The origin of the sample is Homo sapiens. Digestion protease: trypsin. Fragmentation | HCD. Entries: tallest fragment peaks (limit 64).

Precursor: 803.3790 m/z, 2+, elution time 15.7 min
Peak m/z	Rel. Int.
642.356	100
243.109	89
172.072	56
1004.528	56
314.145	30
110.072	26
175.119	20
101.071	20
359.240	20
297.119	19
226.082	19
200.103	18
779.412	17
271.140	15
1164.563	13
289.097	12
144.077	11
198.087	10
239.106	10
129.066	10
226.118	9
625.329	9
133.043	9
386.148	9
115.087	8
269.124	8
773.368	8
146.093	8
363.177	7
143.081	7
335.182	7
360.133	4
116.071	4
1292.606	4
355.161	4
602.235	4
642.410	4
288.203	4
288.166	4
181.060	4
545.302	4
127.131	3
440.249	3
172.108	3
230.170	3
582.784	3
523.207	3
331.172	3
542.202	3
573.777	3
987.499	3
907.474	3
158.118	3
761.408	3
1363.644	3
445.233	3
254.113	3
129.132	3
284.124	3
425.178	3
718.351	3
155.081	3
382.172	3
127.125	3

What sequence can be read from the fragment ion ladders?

From precursor m/z 803.3790 and charge 2+, the neutral mass comes to 1604.743 Da.

y series | from C-terminus | start H2O + H+ (19.018):
y1 175.119: +156.101 = R
y2 288.203: +113.084 = L/I
y3 359.240: +71.037 = A
y(n) 545.302: +186.062 = possibly W, or A + D, or E + G (order not shown)
y(n) 642.356: +97.054 = P
y(n) 779.412: +137.056 = H
y(n) 907.474: +128.062 = Q
y(n) 1004.528: +97.054 = P
y(n) 1164.563: +160.035 = C(+57.02)
y(n) 1292.606: +128.043 = Q
y(n) 1363.644: +71.038 = A
Beyond the last y ion, up to the whole peptide (MH+): 242.11 = possibly E + L/I, or N + Q (order not shown)

Start at 1.007 (a proton) and follow the b series from the N-terminus:
b(n) 172.072: +171.065 = possibly G + N (order not shown)
b(n) 243.109: +71.037 = A
b(n) 314.145: +71.036 = A
b(n) 602.235: +288.090 = possibly C(+57.02) + Q (order not shown)

Partial sequence: {171.065}AAQC(+57.02)PQHP{186.062}ALR. Read L as L or I.

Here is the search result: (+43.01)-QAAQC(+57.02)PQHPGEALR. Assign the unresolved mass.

(+43.01)-Q accounts for the 171.065 gap (calc. 171.064).
GE accounts for the 186.062 gap (calc. 186.064).
The whole peptide comes to 1604.748 Da, against 1604.743 measured.

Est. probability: 99%
Identified fragments: 101.071: imm. Q, 110.072: imm. H, 115.087: int. AA-28, 133.043: imm. C(cam), 143.081: int. AA, 144.077: a1, 155.081: int. PG, 172.072: b1, 172.108: int. AQ-28, 175.119: y1, 200.103: int. AQ, 226.082: b2-17, 226.118: int. PQ, 243.109: b2, 271.140: int. AAQ, 284.124: int. PGE, 288.203: y2, 289.097: int. QC(+57.02), 297.119: b3-17, 314.145: b3, 355.161: int. PGEA, 359.240: y3, 360.133: int. AQC(+57.02), 363.177: int. PQH, 386.148: int. QC(+57.02)P, 425.178: b4-17, 445.233: y8-18^2, 523.207: int. C(+57.02)PQH, 545.302: y5, 573.777: y10-18^2, 582.784: y10^2, 602.235: b5, 625.329: y6-17, 642.356: y6, 761.408: y7-18, 779.412: y7, 907.474: y8, 987.499: y9-17, 1004.528: y9, 1164.563: y10, 1292.606: y11, 1363.644: y12